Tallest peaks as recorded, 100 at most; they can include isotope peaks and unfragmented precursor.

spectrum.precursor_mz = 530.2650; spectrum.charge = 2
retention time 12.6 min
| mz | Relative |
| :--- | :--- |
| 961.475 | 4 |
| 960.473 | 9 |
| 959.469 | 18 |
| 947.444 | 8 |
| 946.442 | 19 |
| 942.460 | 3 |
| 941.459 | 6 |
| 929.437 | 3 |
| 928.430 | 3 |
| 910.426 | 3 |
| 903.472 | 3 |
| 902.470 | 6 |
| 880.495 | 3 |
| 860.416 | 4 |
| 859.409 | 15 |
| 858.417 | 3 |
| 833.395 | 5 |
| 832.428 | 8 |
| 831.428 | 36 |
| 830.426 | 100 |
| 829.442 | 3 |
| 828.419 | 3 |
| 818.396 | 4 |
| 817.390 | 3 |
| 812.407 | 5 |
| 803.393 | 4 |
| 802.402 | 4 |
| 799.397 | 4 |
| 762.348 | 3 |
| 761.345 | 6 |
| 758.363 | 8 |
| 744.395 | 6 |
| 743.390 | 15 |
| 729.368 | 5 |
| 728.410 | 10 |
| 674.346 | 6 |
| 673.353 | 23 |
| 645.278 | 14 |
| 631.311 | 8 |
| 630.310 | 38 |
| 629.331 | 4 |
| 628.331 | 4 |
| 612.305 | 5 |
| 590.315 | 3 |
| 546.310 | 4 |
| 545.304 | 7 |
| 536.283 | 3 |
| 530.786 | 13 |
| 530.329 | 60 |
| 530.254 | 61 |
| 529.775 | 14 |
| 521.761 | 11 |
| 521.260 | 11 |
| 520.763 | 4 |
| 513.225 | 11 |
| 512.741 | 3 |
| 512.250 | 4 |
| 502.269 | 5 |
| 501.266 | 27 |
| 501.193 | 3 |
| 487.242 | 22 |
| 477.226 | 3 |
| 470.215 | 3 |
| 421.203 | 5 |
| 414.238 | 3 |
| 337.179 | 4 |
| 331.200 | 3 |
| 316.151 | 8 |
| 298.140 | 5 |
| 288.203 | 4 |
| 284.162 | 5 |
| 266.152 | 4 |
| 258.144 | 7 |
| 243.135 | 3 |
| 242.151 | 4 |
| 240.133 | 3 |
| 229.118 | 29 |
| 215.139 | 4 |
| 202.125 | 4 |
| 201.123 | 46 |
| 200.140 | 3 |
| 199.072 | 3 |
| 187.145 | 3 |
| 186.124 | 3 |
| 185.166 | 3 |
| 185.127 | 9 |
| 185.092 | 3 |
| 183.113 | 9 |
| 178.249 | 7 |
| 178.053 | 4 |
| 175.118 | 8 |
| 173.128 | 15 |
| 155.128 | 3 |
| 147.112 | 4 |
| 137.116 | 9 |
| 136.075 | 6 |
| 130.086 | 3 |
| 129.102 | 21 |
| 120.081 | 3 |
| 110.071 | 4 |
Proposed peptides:
* ISTLSC(cam)ENK(+8) [99%]
Mods: carbamidomethylation on C6 and a heavy SILAC label on K9
Elemental formula: C36[13C]6H74N10[15N]2O17S
Calculated monoisotopic mass: 1058.5158 Da
Precursor error: -0.3 ppm
Species: Homo sapiens
Peaks accounted for: y(1) 155.128; y(5) 645.278; y(6) 758.363; y(7) 859.409; y(8) 946.442; b(2) 201.123; y(1)-H2O 137.116; y(7)-H2O^2 421.203; y(8)-H2O 928.430; b(2)-H2O 183.113; b(3)-H2O 284.162; a(2) 173.128; precursor-H2O^2 521.260; b(2) iso1 202.125; precursor-H2O^2 iso1 521.761; y(7) iso1 860.416; y(8)-H2O iso1 929.437; y(8) iso1 947.444

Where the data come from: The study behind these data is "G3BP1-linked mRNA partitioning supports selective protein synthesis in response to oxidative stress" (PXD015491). The sample material stems from Homo sapiens. The protease here was trypsin. Spectra were acquired by HCD fragmentation; the instrument was Orbitrap Fusion Lumos.